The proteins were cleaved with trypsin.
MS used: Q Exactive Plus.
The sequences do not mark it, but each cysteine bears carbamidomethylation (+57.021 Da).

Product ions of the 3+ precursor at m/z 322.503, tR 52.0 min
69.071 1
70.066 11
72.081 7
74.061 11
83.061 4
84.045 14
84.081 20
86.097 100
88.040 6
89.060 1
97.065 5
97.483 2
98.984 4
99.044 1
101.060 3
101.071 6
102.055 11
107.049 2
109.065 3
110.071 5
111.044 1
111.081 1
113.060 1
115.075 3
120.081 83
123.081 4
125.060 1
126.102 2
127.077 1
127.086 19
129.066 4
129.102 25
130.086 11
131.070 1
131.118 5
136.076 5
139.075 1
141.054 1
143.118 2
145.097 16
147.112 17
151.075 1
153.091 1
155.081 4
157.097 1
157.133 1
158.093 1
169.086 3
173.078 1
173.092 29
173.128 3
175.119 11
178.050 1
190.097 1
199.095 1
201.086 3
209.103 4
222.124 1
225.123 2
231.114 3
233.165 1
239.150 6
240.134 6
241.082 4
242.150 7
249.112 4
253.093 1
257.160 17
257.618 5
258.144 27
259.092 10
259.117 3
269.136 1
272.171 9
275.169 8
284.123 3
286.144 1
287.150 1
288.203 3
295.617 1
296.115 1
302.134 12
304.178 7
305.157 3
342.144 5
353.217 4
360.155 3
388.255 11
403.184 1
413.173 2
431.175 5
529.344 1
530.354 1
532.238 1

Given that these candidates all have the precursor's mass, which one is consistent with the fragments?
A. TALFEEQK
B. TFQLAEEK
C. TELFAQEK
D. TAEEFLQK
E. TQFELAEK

(D)

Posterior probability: 99%
Fragment ions: 147.112 y1, 74.061 y1²⁺, 275.169 y2, 388.255 y3, 173.092 b2, 302.134 b3, 431.175 b4, 129.102 y1-H2O, 130.086 y1-NH3, 257.160 y2-H2O, 258.144 y2-NH3, 155.081 b2-H2O, 284.123 b3-H2O, 145.097 a2, 403.184 a4, 201.086 int AE, 241.082 int EE-H2O, 242.150 int LQ, 259.092 int EE, 84.045 immonium E-H2O, 84.081 immonium K-NH3, 86.097 immonium L/I, 101.071 immonium Q, 102.055 immonium E, 120.081 immonium F